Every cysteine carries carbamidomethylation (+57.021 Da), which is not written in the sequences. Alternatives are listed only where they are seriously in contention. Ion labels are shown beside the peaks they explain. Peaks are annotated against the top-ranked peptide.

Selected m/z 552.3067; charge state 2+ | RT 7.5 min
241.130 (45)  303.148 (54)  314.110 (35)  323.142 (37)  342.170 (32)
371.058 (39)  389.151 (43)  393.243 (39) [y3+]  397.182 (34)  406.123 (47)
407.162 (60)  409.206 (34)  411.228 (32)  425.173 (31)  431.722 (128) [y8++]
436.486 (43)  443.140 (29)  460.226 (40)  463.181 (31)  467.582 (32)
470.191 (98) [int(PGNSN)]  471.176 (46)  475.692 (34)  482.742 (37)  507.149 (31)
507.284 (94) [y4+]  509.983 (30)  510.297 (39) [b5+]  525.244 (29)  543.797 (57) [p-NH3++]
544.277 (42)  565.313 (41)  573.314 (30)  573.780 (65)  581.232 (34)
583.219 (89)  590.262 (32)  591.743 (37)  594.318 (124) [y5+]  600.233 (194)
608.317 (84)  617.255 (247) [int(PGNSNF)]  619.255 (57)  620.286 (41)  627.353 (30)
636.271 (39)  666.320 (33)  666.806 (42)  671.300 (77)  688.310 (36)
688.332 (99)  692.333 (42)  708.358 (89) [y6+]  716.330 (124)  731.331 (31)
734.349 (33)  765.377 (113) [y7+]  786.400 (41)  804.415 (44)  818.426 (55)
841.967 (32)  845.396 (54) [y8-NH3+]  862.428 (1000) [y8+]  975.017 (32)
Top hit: KIPGNSNFVK
Confidence in the match: high
Modified residues: none | Chemical formula: C50H82N14O14 | Matched intensity: 46% | Backbone bonds with an ion: 6 of 9 | Observed mass: 1102.599 Da | Order taken from the database: K1-I2, F8-K10

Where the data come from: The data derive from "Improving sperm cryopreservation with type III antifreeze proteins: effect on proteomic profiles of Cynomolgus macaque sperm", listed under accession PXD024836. Sample conditions: organism: Macaca fascicularis; material: sperm. The protein sample was treated with trypsin for digestion. The data come from timsTOF Pro.